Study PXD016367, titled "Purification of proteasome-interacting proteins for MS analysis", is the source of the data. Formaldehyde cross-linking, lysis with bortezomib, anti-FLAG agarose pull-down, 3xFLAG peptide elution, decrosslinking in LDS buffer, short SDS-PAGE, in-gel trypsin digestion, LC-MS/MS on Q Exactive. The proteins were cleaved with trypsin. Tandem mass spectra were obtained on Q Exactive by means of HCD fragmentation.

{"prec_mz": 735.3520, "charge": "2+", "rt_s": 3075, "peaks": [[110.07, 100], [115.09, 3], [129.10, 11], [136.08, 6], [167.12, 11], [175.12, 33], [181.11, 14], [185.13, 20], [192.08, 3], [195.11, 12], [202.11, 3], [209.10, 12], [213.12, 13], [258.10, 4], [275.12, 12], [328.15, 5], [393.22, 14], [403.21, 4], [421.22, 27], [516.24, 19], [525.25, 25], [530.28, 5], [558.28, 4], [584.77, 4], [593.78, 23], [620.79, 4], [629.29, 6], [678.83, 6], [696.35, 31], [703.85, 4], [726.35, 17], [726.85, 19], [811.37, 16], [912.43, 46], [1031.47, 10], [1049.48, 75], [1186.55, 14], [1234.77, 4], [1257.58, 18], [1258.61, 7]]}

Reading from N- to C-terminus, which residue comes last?
Residue: arginine (R).

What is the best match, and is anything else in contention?
  [+42.0106]-AVAHHTDC[+57.0215]TFIR (very likely, 85%)

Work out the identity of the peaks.
  175.12 y1+
  696.35 y5+
  811.37 y6+
  912.43 y7+
  1049.48 y8+
  525.25 y8++
  1186.55 y9+
  593.78 y9++
  1257.58 y10+
  629.29 y10++
  678.83 y11++
  213.12 b2+
  421.22 b4+
  558.28 b5+
  1031.47 y8-H2O+
  516.24 y8-H2O++
  584.77 y9-H2O++
  620.79 y10-NH3++
  195.11 b2-H2O+
  403.21 b4-H2O+
  185.13 a2+
  393.22 a4+
  530.28 a5+
  726.35 precursor-H2O++
  726.85 precursor-NH3++
  181.11 internal AH-CO
  209.10 internal AH
  275.12 internal HH
  110.07 Imm-H